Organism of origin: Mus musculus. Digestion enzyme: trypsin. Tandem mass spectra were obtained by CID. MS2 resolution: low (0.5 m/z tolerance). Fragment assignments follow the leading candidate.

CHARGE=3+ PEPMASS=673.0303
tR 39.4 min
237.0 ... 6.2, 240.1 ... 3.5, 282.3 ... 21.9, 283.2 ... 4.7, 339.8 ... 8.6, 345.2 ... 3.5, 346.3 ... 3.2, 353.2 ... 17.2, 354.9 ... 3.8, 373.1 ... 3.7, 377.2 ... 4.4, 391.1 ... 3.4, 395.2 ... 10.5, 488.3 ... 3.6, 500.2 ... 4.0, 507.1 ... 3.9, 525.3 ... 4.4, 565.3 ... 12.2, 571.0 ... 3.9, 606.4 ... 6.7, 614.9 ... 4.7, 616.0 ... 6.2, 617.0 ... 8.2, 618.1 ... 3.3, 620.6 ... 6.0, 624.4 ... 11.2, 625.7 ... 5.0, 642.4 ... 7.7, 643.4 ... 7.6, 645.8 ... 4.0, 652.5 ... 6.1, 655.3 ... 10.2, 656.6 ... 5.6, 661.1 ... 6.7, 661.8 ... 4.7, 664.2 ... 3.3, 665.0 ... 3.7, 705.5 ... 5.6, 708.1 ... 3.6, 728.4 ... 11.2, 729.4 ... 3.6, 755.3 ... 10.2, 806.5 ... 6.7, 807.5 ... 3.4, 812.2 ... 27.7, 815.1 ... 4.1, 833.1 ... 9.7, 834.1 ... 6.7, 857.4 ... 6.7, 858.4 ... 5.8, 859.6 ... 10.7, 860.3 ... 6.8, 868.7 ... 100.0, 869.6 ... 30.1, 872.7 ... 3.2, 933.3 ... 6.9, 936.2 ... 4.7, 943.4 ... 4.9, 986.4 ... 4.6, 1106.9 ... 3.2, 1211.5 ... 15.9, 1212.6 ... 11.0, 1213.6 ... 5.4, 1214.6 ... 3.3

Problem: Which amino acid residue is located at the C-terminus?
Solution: Lysine, K.

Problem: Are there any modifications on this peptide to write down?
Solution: Yes, the peptide carries a heavy SILAC label on K2, a heavy SILAC label on K6 and a heavy SILAC label on K16.

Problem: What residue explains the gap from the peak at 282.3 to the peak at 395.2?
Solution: Spacing 112.9 -> leucine or isoleucine (L/I), residue mass 113.1.

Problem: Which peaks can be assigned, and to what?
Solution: 240.1 -> y2, 353.2 -> y3, 565.3 -> y5, 728.4 -> y6, 857.4 -> y7, 986.4 -> y8, 1211.5 -> y10, 606.4 -> y10²⁺, 755.3 -> y12²⁺, 812.2 -> y13²⁺, 868.7 -> y14²⁺, 282.3 -> b2, 395.2 -> b3, 806.5 -> b6, 833.1 -> b13²⁺, 859.6 -> y14-H2O²⁺, 377.2 -> b3-H2O, 655.3 -> b5-NH3, 729.4 -> y6 iso1, 807.5 -> b6 iso1, 1212.6 -> y10 iso1

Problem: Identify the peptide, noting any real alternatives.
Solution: FK[+6.0201]LNYK[+6.0201]PQEEYPDLSK[+6.0201]
Probability correct: 99%
Other candidates: none found

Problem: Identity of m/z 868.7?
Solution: The annotation at m/z 868.7 is y14²⁺, which stands for the last 14 residues (LNYKPQEEYPDLSK), charge 2+.